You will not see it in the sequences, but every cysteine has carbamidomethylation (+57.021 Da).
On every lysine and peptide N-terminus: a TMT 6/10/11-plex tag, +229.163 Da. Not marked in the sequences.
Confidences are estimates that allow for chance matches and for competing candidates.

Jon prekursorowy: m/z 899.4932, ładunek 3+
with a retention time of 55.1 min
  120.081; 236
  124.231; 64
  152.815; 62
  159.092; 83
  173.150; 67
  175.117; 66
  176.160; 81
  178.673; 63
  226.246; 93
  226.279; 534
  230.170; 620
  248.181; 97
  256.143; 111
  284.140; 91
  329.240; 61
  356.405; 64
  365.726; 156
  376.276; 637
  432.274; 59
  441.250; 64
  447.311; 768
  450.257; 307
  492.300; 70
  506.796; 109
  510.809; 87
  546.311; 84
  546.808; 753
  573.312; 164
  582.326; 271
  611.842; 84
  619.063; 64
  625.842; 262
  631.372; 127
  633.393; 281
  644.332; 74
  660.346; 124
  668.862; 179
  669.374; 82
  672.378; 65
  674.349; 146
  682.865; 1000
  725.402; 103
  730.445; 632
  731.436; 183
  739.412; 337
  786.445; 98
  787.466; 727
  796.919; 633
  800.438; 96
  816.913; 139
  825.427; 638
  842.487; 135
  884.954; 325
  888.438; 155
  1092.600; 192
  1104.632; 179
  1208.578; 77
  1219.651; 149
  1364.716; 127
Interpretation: FKENDASNIDGFLGPWAK [very high]
Mods: only the fixed ones; Intensity explained: 68%; Organism: Homo sapiens
Peak identities:
  120.081; 236 <imm F>
  124.231; 64 <unassigned>
  152.815; 62 <unassigned>
  159.092; 83 <imm W>
  173.150; 67 <unassigned>
  175.117; 66 <unassigned>
  176.160; 81 <unassigned>
  178.673; 63 <unassigned>
  226.246; 93 <unassigned>
  226.279; 534 <unassigned>
  230.170; 620 <intact tag>
  248.181; 97 <unassigned>
  256.143; 111 <PW-CO internal>
  284.140; 91 <PW internal>
  329.240; 61 <unassigned>
  356.405; 64 <unassigned>
  365.726; 156 <y4^2>
  376.276; 637 <y1>
  432.274; 59 <b3^2>
  441.250; 64 <unassigned>
  447.311; 768 <y2>
  450.257; 307 <unassigned>
  492.300; 70 <unassigned>
  506.796; 109 <unassigned>
  510.809; 87 <unassigned>
  546.311; 84 <unassigned>
  546.808; 753 <b5^2>
  573.312; 164 <unassigned>
  582.326; 271 <b6^2>
  611.842; 84 <unassigned>
  619.063; 64 <unassigned>
  625.842; 262 <b7^2>
  631.372; 127 <unassigned>
  633.393; 281 <y3>
  644.332; 74 <unassigned>
  660.346; 124 <unassigned>
  668.862; 179 <unassigned>
  669.374; 82 <unassigned>
  672.378; 65 <unassigned>
  674.349; 146 <b8-NH3^2>
  682.865; 1000 <b8^2>
  725.402; 103 <unassigned>
  730.445; 632 <y4>
  731.436; 183 <unassigned>
  739.412; 337 <b9^2>
  786.445; 98 <unassigned>
  787.466; 727 <y5>
  796.919; 633 <b10^2>
  800.438; 96 <unassigned>
  816.913; 139 <b11-NH3^2>
  825.427; 638 <b11^2>
  842.487; 135 <unassigned>
  884.954; 325 <unassigned>
  888.438; 155 <unassigned>
  1092.600; 192 <b5>
  1104.632; 179 <y8>
  1208.578; 77 <unassigned>
  1219.651; 149 <unassigned>
  1364.716; 127 <b8>

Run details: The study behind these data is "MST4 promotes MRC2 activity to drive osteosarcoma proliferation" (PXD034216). In terms of species, the sample is from Homo sapiens. Recorded for this sample: strain: SaOS-2; material: osteosarcoma cells; tmt mix: MST4 overexpression and empty vector control, three replicates each. The sample was digested using trypsin. The fragmentation method was HCD, and the measurements were made on Orbitrap Fusion.